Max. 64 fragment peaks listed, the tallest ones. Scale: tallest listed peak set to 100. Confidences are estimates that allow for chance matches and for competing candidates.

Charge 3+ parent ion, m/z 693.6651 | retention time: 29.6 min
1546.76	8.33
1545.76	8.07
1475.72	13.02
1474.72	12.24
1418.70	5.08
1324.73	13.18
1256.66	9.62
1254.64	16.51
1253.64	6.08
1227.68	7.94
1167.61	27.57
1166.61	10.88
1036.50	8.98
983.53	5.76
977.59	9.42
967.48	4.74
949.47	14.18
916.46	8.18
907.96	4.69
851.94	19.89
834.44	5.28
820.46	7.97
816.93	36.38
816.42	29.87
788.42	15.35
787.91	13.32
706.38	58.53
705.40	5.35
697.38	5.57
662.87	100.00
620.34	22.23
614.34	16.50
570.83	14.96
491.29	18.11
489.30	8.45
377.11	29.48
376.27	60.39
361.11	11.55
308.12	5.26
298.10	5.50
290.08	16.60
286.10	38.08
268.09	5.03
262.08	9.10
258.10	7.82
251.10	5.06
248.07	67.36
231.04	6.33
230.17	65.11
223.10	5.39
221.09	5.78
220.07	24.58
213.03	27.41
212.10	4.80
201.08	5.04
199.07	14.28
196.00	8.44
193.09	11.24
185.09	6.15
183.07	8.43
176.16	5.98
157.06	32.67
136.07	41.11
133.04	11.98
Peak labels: 133.04 = Imm-C(cam), 136.07 = Imm-Y, 183.07 = internal EA-H2O, 185.09 = internal SP, 193.09 = internal GY-CO, 201.08 = internal EA, 220.07 = a2, 221.09 = internal GY, 223.10 = internal YS-CO, 230.17 = whole tag, 248.07 = b2, 251.10 = internal YS, 258.10 = internal EAG, 262.08 = internal C(cam)E-CO, 290.08 = internal C(cam)E, 308.12 = internal GYS, 361.11 = internal C(cam)EA, 376.27 = y1, 377.11 = b3, 489.30 = y4²⁺, 491.29 = y2, 570.83 = y5²⁺, 614.34 = y6²⁺, 620.34 = y3, 662.87 = y7²⁺, 697.38 = y8-H2O²⁺, 705.40 = internal PSYK(tmt), 706.38 = y8²⁺, 787.91 = y9²⁺, 788.42 = y9²⁺ 13C, 816.42 = y10²⁺, 816.93 = y10²⁺ 13C, 834.44 = internal PSYK(tmt)E, 851.94 = y11²⁺, 907.96 = y12-NH3²⁺, 916.46 = y12²⁺, 949.47 = internal PSYK(tmt)ED, 977.59 = y4, 1227.68 = y6, 1324.73 = y7
ID: SC(cam)EAGYSPSYK(tmt)EDK(tmt)
Confidence: 99%
Alternative assignments: n/a
PTMs: carbamidomethylation on C2, a TMT 6/10/11-plex tag on K11 and a TMT 6/10/11-plex tag on K14; Formula: C84[13C]8H141N19[15N]2O31S; Calculated mass: 2078.0032 Da; Error: -14.3 ppm; Explained intensity: 74%; From protein: Cathepsin B (Ctsb, P10605); Location: 210-223; Residues whose order the peaks leave open: S1-C2

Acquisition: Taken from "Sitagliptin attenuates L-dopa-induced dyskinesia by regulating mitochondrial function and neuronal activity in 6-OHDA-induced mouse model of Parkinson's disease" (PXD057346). Biological source: Mus musculus. Experimental condition: run type: fraction series; material: striatum; mixed conditions: vehicle + L-dopa and sitagliptin + L-dopa; fraction: fraction 01. Cleaved with trypsin. The spectra come from Orbitrap Exploris 240, and fragmentation was by HCD.